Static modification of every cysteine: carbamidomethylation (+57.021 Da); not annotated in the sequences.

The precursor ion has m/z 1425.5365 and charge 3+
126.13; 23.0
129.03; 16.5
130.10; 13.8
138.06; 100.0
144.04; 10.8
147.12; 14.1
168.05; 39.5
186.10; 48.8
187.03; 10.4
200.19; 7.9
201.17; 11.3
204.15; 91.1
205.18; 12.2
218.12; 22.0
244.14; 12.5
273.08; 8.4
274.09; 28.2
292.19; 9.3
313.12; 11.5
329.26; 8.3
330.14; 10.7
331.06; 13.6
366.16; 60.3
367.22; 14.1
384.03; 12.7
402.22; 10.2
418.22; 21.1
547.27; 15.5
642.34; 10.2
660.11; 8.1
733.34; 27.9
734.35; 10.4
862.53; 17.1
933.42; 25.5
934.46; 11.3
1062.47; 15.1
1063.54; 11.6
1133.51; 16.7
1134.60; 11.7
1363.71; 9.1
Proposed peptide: not identified
Observed mass: 4273.588 Da

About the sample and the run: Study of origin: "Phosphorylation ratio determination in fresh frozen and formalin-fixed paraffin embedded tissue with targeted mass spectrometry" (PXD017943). Sampled organism(s): Homo sapiens. Conditions of this sample: material: fresh frozen brain tissue; clinical group: normal brain. Acquisition instrument: Orbitrap Fusion Lumos. MS2 resolution: low (0.5 m/z tolerance).